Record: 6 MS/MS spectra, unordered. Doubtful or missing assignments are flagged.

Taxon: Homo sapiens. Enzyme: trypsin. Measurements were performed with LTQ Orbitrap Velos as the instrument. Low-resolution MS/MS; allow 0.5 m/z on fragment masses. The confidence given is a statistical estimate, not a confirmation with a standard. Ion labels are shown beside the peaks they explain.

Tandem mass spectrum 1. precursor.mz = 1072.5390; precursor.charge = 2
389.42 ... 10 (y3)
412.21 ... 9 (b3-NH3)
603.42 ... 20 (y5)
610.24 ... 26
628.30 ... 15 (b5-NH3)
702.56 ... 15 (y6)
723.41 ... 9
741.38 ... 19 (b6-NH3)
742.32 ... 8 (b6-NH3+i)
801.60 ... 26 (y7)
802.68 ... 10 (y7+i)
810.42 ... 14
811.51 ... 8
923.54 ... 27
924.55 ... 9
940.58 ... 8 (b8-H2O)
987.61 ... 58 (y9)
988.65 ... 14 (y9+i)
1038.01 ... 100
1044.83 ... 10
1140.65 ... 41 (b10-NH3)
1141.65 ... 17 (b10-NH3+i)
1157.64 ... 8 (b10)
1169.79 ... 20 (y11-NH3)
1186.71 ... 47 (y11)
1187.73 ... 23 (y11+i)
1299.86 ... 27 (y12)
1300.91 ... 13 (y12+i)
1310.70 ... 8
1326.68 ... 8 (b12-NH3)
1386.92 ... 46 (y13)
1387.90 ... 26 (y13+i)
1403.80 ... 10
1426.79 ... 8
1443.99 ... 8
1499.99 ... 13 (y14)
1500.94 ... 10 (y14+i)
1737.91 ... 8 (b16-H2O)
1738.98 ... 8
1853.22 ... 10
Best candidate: QE(+57.02)NSELSLQAGEVVDVIEK (prob. 45%) / QENSE(+57.02)LSLQAGEVVDVIEK (prob. 20%)

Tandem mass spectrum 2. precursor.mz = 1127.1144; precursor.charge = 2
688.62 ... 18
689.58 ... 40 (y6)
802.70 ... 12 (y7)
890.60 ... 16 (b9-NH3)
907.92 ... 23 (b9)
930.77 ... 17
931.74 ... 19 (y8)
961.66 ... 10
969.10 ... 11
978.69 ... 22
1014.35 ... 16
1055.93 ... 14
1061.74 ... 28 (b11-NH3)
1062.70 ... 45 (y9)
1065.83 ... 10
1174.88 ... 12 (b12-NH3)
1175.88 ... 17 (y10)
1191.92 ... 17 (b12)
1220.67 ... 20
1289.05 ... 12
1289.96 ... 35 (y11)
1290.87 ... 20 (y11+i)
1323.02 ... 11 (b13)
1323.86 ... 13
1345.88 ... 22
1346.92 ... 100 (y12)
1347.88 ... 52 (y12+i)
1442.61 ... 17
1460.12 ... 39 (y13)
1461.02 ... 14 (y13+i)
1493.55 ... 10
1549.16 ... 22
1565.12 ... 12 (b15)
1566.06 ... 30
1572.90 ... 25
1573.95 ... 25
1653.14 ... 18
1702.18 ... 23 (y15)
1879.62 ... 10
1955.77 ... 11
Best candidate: NLAGPVEIIGNIMEISN(+0.98)LLNK (prob. 55%) / NLAGPVEIIGNIMEISNLLN(+0.98)K (prob. 40%)

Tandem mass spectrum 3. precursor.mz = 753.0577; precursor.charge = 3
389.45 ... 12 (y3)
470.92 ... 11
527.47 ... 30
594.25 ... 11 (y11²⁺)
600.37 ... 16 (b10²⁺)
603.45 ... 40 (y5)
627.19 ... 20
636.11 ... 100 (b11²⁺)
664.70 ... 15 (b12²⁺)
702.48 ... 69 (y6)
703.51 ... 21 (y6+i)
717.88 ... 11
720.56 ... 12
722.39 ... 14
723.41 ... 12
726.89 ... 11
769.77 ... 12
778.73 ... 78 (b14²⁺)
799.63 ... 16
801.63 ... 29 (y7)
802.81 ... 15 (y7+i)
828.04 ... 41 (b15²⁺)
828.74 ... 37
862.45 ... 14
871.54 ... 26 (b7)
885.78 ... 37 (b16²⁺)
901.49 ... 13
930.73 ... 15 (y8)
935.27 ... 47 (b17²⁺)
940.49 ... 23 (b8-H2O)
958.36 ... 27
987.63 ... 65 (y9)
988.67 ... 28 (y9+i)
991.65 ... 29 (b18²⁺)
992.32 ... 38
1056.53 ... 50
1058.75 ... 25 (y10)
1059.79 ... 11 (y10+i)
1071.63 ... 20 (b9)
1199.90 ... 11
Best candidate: (+42.01)-KQENSELSLQAGEVVDVIEK (prob. 55%)

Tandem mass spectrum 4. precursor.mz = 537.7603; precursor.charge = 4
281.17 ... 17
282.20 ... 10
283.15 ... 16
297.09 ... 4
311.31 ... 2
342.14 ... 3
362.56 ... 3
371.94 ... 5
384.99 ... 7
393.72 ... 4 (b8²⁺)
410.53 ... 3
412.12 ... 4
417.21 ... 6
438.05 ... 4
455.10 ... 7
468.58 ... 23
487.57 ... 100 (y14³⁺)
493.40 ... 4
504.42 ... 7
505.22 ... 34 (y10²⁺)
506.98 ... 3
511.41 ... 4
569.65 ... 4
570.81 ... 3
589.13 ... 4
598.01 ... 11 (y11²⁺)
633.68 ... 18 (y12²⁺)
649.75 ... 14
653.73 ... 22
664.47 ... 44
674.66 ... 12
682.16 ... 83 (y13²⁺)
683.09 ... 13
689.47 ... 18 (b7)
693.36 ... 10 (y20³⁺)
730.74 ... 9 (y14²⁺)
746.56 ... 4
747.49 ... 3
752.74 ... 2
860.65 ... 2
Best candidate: ASGDKETPPAE(+57.02)GEGHEAPIAK (prob. 15%) / ASGDKETPPAEGE(+57.02)GHEAPIAK (prob. 10%) / ASGDKETPPAEGEGH(+57.02)EAPIAK (prob. 5%) / ASGDKETPPAEGEGHE(+57.02)APIAK (prob. 5%)

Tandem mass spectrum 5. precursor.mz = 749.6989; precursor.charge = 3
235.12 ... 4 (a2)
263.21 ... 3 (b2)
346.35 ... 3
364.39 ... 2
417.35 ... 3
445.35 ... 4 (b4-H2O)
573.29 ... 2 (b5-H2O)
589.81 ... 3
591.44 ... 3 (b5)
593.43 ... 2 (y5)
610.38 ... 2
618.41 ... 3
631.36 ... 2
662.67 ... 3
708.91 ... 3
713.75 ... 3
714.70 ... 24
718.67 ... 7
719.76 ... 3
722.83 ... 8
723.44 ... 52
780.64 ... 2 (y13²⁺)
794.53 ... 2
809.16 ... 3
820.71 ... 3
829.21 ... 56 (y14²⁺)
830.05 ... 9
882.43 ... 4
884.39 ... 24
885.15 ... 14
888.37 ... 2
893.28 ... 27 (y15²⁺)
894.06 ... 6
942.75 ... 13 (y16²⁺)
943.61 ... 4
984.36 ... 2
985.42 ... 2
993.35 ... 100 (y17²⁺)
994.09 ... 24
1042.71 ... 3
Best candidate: YVTVQPYTSQS(+27.99)KDEIGFEK (prob. 35%) / YVTVQPYTS(+27.99)QSKDEIGFEK (prob. 35%) / YVTVQPYT(+27.99)SQSKDEIGFEK (prob. 15%)

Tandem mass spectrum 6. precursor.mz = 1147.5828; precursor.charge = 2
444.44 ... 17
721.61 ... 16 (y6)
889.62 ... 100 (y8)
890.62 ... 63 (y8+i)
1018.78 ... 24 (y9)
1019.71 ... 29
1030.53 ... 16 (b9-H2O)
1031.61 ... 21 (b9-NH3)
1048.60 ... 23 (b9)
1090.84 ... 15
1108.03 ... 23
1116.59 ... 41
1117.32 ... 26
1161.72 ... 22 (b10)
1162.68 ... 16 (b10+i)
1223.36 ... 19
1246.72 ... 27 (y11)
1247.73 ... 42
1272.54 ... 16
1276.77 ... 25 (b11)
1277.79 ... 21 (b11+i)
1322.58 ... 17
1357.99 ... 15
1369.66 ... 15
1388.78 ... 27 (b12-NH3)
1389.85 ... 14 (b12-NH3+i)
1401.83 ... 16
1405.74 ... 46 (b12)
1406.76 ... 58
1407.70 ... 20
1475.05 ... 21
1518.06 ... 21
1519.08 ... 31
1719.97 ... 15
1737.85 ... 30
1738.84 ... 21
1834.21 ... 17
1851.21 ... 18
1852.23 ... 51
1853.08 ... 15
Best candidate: (+42.01)-SLSQSFENLLDEPAYGLIQK (prob. 35%)